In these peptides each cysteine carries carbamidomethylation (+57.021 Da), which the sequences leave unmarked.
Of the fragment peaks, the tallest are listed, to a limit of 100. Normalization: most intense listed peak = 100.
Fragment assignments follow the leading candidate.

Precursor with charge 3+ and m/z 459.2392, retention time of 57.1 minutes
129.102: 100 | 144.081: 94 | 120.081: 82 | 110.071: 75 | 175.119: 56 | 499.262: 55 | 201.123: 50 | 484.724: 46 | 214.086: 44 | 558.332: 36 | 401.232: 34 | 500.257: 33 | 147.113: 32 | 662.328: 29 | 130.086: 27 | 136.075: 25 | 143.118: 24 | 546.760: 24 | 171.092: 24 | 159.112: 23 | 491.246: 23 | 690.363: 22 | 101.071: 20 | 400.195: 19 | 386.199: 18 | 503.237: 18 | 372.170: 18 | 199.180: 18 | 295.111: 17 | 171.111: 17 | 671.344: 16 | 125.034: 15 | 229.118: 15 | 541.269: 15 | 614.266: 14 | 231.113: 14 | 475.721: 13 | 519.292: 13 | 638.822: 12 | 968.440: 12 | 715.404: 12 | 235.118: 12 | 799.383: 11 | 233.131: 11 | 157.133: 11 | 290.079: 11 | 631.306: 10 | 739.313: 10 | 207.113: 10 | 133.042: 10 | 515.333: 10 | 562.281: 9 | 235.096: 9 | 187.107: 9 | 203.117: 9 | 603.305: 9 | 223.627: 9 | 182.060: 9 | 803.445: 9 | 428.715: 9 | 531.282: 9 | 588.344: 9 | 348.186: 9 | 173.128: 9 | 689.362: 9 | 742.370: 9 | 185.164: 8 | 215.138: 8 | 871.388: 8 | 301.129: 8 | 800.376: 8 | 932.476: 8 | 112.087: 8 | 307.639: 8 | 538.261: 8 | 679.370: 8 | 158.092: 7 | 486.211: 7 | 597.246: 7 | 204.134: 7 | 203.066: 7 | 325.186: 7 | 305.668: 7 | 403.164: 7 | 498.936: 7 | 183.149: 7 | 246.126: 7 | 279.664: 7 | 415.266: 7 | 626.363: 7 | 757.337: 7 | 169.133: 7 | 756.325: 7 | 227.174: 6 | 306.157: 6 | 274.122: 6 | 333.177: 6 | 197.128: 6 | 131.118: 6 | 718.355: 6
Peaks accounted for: 129.102: y(1)-H2O | 130.086: y(1)-NH3 | 133.042: immonium C(cam) | 143.118: a(2) | 147.113: y(1) | 171.111: b(2) | 519.292: y(4) | 546.760: y(9)^2+ | 603.305: y(10)^2+ | 626.363: y(6)-CH4SO | 638.822: y(11)^2+ | 690.363: y(6) | 803.445: y(7) | 932.476: y(8)
Putative peptide: VALCELGNPM(ox)KK (90%)
Modifications: oxidation on M10
Theoretical neutral mass: 1374.6999 Da
Matched intensity: 18%
Backbone bonds with an ion: 8 of 11
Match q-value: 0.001
Measured neutral mass: 1374.696 Da
Order taken from the database: G7-N8, P9-K11

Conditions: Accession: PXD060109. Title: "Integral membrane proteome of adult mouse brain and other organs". The sample derives from Mus musculus. Sample details: genotype: wild type; material: lung; extract: integral membrane fraction (carbonate-extracted); time: adult. For digestion, trypsin was used.